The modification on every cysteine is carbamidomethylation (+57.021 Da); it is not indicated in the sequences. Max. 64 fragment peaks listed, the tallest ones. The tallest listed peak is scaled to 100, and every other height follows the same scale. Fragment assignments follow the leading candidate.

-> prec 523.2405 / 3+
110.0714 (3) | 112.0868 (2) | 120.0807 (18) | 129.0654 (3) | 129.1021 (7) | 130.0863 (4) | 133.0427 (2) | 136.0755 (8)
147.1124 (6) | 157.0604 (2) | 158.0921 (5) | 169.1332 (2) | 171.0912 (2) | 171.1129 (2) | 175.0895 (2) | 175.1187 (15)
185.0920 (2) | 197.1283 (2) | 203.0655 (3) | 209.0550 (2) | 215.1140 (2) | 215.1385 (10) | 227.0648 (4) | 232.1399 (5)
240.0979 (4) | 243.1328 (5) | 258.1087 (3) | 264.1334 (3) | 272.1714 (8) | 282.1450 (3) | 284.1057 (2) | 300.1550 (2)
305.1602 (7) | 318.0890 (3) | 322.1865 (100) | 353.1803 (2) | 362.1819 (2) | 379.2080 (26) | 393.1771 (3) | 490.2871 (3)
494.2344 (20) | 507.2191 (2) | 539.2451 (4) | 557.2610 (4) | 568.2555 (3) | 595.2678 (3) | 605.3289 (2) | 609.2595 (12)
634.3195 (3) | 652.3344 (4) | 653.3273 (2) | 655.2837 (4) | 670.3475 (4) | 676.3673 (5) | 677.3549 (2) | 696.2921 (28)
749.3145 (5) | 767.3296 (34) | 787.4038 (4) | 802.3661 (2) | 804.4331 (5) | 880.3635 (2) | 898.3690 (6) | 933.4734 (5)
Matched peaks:
y1 175.1187
y2 232.1399
y3 379.2080
y4 494.2344
y5 609.2595
y6 696.2921
y7 767.3296
y8 898.3690
b2 300.1550
b4 557.2610
y1-NH3 158.0921
y2-NH3 215.1140
y3-NH3 362.1819
y7-H2O 749.3145
y8-H2O 880.3635
b2-H2O 282.1450
b4-H2O 539.2451
b5-H2O 652.3344
int SD 203.0655
int EQ-H2O 240.0979
int EQ 258.1087
immonium R-NH3 112.0868
immonium F 120.0807
Interpretation: (ac)-EKEQLMASDDFGR (prob. 75%); EK(ac)EQLMASDDFGR (prob. 15%)
These differ only in where the modification sits.
Protein match: Spectrin alpha chain, non-erythrocytic 1 (Sptan1, P16546)
Location: 273-285
Protein's organism: Mus musculus

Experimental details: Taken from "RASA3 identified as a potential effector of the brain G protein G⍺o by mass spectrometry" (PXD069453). This sample is of Mus musculus origin. Conditions of this sample: material: whole brain lysate immunoprecipitate; treatment: anti-Gαo IP, GTPγS; dose: 100 µM nucleotide; extract: gel plug in-gel tryptic digest. The digesting enzyme was trypsin. Data were collected with HCD fragmentation on Q Exactive Plus.